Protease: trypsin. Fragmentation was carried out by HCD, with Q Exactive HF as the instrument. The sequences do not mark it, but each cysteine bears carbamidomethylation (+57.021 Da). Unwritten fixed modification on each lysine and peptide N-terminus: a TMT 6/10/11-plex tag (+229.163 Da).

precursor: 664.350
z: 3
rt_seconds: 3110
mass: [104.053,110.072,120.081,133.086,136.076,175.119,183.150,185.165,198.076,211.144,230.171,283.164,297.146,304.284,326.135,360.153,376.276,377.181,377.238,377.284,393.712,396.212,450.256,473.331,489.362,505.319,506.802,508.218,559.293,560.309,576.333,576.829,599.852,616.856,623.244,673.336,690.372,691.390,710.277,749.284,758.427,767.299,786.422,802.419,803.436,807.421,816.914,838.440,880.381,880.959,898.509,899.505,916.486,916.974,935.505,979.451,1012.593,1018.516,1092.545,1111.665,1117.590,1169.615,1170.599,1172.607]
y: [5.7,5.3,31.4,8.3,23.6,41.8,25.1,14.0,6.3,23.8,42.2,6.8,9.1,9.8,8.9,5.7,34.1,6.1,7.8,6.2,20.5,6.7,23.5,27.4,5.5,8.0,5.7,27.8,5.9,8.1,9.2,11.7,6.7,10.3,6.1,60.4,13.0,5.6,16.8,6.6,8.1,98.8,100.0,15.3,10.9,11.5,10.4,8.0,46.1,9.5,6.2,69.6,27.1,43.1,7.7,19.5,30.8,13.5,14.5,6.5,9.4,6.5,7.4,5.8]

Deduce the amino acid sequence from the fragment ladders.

The precursor at m/z 664.350 with charge 3+ has a neutral mass of 1990.028 Da.

Starting from water plus a proton (19.018), the y series reads from the C-terminus:
y1 175.119: +156.101 = R
y3 377.181: +202.062 = possibly A + M, or D + S (order not shown)
y4 508.218: +131.037 = M
y5 623.244: +115.026 = D
y6 710.277: +87.033 = S
y7 767.299: +57.022 = G
y8 880.381: +113.082 = L/I
y9 979.451: +99.070 = V
y10 1092.545: +113.094 = L/I
Gap from the last y ion to MH+: 898.49 = a stretch that the mass alone does not identify

b series | from N-terminus | start H+ (1.007):
b(n) 559.293: +558.286 = a stretch that the mass alone does not identify
b(n) 673.336: +114.043 = N
b(n) 786.422: +113.086 = L/I
b(n) 899.505: +113.083 = L/I
b(n) 1012.593: +113.088 = L/I
b(n) 1111.665: +99.072 = V

Reading, N- to C-terminus: [558.286 Da]NLLLVLGSDM[202.062 Da]R (unresolved stretches are given as masses). L = Leu or Ile.

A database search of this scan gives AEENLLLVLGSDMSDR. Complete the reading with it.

Gap 558.286 -> (tmt)-AEE (558.285)
Gap 202.062 -> SD (202.059)
Calculated mass 1990.024 Da; observed 1990.028 Da.

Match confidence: 99%
Labelled peaks:
| m/z | ion |
|---|---|
| 104.053 | M immonium |
| 175.119 | y1 |
| 230.171 | whole tag |
| 360.153 | y3-NH3 |
| 377.181 | y3 |
| 508.218 | y4 |
| 559.293 | b3 |
| 623.244 | y5 |
| 673.336 | b4 |
| 710.277 | y6 |
| 749.284 | y7-H2O |
| 758.427 | a5 |
| 767.299 | y7 |
| 786.422 | b5 |
| 880.381 | y8 |
| 899.505 | b6 |
| 979.451 | y9 |
| 1012.593 | b7 |
| 1092.545 | y10 |
| 1111.665 | b8 |